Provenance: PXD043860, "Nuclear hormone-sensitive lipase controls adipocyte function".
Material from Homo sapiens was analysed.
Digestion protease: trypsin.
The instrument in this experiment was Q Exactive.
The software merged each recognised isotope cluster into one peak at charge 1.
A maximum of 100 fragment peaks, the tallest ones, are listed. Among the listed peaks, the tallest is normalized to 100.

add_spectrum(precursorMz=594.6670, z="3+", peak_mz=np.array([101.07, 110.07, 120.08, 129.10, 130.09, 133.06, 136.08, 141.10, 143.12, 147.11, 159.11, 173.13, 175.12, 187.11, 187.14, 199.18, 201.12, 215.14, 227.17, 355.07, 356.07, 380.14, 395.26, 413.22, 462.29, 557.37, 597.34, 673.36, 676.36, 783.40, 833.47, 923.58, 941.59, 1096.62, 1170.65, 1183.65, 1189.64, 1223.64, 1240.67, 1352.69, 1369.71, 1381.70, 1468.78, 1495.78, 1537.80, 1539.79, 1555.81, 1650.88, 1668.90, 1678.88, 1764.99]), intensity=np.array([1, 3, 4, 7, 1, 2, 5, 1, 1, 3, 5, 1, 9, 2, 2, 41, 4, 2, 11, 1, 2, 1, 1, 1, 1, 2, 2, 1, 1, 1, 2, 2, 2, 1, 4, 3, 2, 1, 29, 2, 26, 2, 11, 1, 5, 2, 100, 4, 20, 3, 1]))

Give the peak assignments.
110.07 (immonium H) | 159.11 (int SV-CO) | 173.13 (int LS-CO) | 175.12 (y1) | 187.11 (int SV) | 187.14 (int TL-CO) | 199.18 (a2) | 201.12 (int LS) | 215.14 (int TL) | 227.17 (b2) | 395.26 (b4-H2O) | 413.22 (y3) | 597.34 (y5) | 676.36 (y12-H2O^2+) | 1096.62 (y9) | 1183.65 (y10) | 1223.64 (y11-NH3) | 1240.67 (y11) | 1352.69 (y12-NH3) | 1369.71 (y12) | 1468.78 (y13) | 1537.80 (y14-H2O) | 1555.81 (y14) | 1650.88 (y15-H2O) | 1668.90 (y15)

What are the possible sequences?
LLSVEGSTLREALTHR (prob. 0.99)

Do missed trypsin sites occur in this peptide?
It contains 1, located after R10.